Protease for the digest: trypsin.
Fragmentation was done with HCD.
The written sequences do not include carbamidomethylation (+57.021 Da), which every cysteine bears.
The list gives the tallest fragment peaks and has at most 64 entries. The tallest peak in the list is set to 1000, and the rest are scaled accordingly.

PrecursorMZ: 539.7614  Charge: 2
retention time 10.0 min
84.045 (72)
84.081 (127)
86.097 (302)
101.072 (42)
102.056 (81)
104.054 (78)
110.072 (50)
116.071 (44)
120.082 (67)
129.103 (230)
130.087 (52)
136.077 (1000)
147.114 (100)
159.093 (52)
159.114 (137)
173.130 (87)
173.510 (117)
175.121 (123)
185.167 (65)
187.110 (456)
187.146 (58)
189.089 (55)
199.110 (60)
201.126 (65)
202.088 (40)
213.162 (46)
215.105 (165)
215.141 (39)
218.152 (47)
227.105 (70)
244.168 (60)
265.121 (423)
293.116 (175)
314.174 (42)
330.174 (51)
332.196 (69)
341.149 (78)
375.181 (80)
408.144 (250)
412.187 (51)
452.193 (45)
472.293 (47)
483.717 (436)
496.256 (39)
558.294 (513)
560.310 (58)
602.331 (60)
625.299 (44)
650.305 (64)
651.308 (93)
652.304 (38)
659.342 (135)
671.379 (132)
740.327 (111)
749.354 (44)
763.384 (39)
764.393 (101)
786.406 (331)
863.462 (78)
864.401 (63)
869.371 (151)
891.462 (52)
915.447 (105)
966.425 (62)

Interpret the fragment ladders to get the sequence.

Neutral precursor mass: 1077.508 Da, from m/z 539.7614 at charge 2+.

Here is the y series, read from the C-terminus and starting from water plus a proton (19.018):
y1 147.114: +128.096 = K
y2 218.152: +71.038 = A
y3 332.196: +114.044 = N
y5 558.294: +226.098 = a gap (could be E + P, in either order)
y6 671.379: +113.085 = L/I
y7 786.406: +115.027 = D
y8 915.447: +129.041 = E
Final y -> MH+: 163.07 = Y

b ions: N-terminus first, starting mass one proton (1.007):
b2 293.116: +292.109 = a gap (could be E + Y, in either order)
b3 408.144: +115.028 = D

Putting the steps together: YEDL[gap 226.098]NAK. This is not a full sequence. Leu and Ile weigh the same, so both are written L.

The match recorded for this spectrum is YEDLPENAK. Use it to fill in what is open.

PE weighs 226.095, for the gap of 226.098.
Peptide mass: 1077.498 Da (calculated).

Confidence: 0.99
Ions assigned:
84.045,imm. E-18
84.081,imm. K-17
86.097,imm. L/I
102.056,imm. E
129.103,y1-18
130.087,y1-17
136.077,imm. Y
147.114,y1
199.110,internal PE-28
201.126,y2-17
218.152,y2
227.105,internal PE
265.121,a2
293.116,b2
332.196,y3
341.149,internal PEN
408.144,b3
412.187,internal PENA
558.294,y5
671.379,y6
786.406,y7
915.447,y8